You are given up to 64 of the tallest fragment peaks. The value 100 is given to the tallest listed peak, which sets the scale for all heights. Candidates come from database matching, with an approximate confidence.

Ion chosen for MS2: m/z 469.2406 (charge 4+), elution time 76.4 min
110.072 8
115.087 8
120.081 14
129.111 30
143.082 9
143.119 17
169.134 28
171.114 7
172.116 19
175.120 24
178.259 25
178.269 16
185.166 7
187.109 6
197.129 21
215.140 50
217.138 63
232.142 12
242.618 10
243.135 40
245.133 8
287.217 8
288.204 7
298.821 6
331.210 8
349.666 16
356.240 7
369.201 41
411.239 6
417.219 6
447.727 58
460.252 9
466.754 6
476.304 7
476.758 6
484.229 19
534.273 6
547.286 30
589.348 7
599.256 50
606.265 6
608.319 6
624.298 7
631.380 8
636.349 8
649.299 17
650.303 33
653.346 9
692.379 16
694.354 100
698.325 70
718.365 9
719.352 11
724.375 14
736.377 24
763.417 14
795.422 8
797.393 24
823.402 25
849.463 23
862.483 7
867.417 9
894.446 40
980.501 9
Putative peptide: MLQNHVSGLPVVDDHGR
Est. probability: 0.99
Mods: none; Chemical formula: C79H128N26O25S; Calculated monoisotopic mass: 1872.9265 Da; Error: +3.6 ppm; Explained intensity: 54%; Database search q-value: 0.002; Source protein: Hypothetical conserved protein (RHE_PF00490, Q2JYF6); Organism: Rhizobium etli; Measured neutral mass: 1872.933 Da; Specificity: one end was not made by the enzyme; Order not shown by the fragments: M1-L2, Q3-N4, V6-G8
What each peak is:
m/z 175.120: y(1)
m/z 232.142: y(2)
m/z 369.201: y(3)
m/z 484.229: y(4)
m/z 242.618: y(4)²⁺
m/z 599.256: y(5)
m/z 698.325: y(6)
m/z 349.666: y(6)²⁺
m/z 797.393: y(7)
m/z 894.446: y(8)
m/z 447.727: y(8)²⁺
m/z 298.821: y(8)³⁺
m/z 694.354: y(13)²⁺
m/z 245.133: b(2)
m/z 624.298: b(5)
m/z 867.417: b(8)
m/z 980.501: b(9)
m/z 217.138: a(2)
m/z 143.119: GL-CO internal
m/z 169.134: PV-CO internal
m/z 171.114: GL internal
m/z 187.109: VS internal
m/z 197.129: PV internal
m/z 110.072: immonium H

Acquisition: This one is from Rhizobium etli CFN 42. Experimental condition: strain: CFN42; material: bacteroids from root nodules; setting: symbiosis with Phaseolus vulgaris; time: 18 days post-inoculation. Protein digestion was performed with trypsin. Mass spectrometer LTQ, fragmentation HCD.